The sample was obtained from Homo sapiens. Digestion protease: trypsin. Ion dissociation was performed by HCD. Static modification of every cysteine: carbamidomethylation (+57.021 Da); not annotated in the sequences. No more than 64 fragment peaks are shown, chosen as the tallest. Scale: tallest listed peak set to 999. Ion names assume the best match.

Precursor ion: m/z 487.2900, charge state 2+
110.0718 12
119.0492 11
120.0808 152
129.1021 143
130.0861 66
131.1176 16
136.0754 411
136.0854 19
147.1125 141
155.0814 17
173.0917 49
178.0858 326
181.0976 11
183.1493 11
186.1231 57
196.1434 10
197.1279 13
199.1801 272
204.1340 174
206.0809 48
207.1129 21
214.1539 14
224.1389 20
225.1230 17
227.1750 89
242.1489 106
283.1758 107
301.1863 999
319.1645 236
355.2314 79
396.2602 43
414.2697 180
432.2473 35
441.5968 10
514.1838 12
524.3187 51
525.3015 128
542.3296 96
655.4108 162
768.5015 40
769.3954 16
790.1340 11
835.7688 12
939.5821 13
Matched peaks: {"129.1021": "y1-H2O", "130.0861": "y1-NH3", "136.0754": "imm. Y", "147.1125": "y1", "155.0814": "internal PG", "178.0858": "a1", "186.1231": "y2-H2O", "199.1801": "internal LL-CO", "204.1340": "y2", "206.0809": "b1", "214.1539": "internal LQ-CO", "227.1750": "internal LL", "242.1489": "internal LQ", "283.1758": "y3-H2O", "301.1863": "y3", "319.1645": "b2", "355.2314": "internal LLQ", "396.2602": "y4-H2O", "414.2697": "y4", "432.2473": "b3", "525.3015": "y5-NH3", "542.3296": "y5", "655.4108": "y6", "768.5015": "y7"}
Best match: (ac)-YLLQLPGK
Confidence in the match: 99%
Modified residues: acetylation on the N-terminus; Elemental formula: C47H76N10O12; Calculated monoisotopic mass: 972.5644 Da; Precursor error: +1.1 ppm; Cleavages seen: 7 of 7; From protein: Geranylgeranyl pyrophosphate synthase (GGPS1, O95749); Location: 18-25; Protein's organism: Homo sapiens; Neutral mass: 972.565 Da